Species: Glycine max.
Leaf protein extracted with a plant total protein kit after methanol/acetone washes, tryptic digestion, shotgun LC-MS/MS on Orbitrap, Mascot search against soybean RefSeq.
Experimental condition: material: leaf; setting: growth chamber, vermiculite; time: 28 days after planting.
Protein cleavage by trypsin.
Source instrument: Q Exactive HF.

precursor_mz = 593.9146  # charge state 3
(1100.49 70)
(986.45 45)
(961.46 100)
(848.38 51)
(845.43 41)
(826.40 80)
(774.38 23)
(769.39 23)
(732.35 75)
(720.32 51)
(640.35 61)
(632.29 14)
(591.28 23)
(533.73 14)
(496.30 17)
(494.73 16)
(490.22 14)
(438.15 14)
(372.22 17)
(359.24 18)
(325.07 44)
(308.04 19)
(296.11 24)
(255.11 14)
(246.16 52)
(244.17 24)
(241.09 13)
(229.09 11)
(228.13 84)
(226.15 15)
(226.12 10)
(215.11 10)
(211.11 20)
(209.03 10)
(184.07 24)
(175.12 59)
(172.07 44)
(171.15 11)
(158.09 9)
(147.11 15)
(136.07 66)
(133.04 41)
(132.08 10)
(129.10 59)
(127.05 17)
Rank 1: GGGGGAC[Carbamidomethyl]YNC[Carbamidomethyl]GESGHLAR
ID confidence: 0.99
Modifications: carbamidomethylation on C7 and carbamidomethylation on C10
Chemical formula: C69H106N26O26S2
Mass error: +0.4 ppm
Backbone bonds with an ion: 11 of 17
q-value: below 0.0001
Organism: Glycine max
Residues whose order the peaks leave open: G5-Y8, S13-G14
Explained peaks: 175.12 (y1) | 246.16 (y2) | 359.24 (y3) | 496.30 (y4) | 640.35 (y6) | 769.39 (y7) | 826.40 (y8) | 986.45 (y9) | 1100.49 (y10) | 172.07 (b3) | 229.09 (b4) | 158.09 (y1-17) | 438.15 (int(C[Carbamidomethyl]YN)) | 133.04 (imm(C(cam))) | 136.07 (imm(Y))